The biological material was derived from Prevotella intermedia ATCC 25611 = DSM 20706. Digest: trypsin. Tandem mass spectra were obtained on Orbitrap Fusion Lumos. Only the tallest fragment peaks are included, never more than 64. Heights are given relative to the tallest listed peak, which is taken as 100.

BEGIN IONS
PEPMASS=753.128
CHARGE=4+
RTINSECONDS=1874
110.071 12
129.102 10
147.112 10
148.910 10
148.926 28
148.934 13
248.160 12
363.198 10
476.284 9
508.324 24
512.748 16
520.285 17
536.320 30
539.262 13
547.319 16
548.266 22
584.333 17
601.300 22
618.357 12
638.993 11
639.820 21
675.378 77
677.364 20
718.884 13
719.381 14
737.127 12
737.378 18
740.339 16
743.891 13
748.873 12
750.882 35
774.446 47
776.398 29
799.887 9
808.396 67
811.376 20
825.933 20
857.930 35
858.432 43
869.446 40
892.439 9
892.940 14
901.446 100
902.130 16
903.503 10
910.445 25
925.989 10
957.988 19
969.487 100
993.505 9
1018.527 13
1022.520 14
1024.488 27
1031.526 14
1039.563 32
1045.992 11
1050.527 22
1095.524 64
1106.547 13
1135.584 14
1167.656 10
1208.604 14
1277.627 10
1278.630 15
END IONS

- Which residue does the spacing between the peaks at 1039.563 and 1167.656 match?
  They sit 128.093 apart, and that matches lysine (K) (residue mass 128.095).

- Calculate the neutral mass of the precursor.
  M = (m/z − 1.00728) × 4 = 3008.483 Da.

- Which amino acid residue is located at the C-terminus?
  R (arginine).

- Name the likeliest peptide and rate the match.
  ASM(ox)PTHVAVGGALSVDM(ox)ADKHQVGAALSTR
Match confidence: secure, 99%
Also possible: n/a

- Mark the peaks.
  110.071 -> immonium H, 363.198 -> y3, 476.284 -> y4, 512.748 -> b11^2, 520.285 -> y10^2, 539.262 -> y15^3, 547.319 -> y5, 548.266 -> b12^2, 584.333 -> y11^2, 601.300 -> y17^3, 618.357 -> y6, 638.993 -> y18^3, 675.378 -> y7, 677.364 -> y13^2, 718.884 -> y14-CH4SO^2, 719.381 -> y14-CH4SO^2 M+1, 737.127 -> precursor-CH4SO^4, 737.378 -> precursor-CH4SO^4 M+1, 740.339 -> b7, 748.873 -> precursor-NH3^4, 750.882 -> y14^2, 774.446 -> y8, 776.398 -> y15-CH4SO^2, 799.887 -> y15-NH3^2, 808.396 -> y15^2, 811.376 -> b8, 825.933 -> y16-CH4SO^2, 857.930 -> y16^2, 858.432 -> y16^2 M+1, 869.446 -> y17-CH4SO^2, 892.439 -> b9-H2O, 892.940 -> y17-NH3^2, 901.446 -> y17^2, 902.130 -> y27^3, 910.445 -> b9, 925.989 -> y18-CH4SO^2, 957.988 -> y18^2, 993.505 -> y19^2, 1018.527 -> y21-CH4SO^2, 1024.488 -> b11, 1031.526 -> b12-CH4SO, 1039.563 -> y10, 1045.992 -> b21-NH3^2, 1050.527 -> y21^2, 1095.524 -> b12, 1135.584 -> y23^2, 1167.656 -> y11, 1208.604 -> b13, 1277.627 -> b14-H2O
Probable second peptide in the scan: LLTAHPSSSYSLTK, 2+, precursor 752.90. Ions: 147.112 -> y1, 248.160 -> y2, 536.320 -> b5, 969.487 -> y9, 1106.547 -> y10, 1278.630 -> y12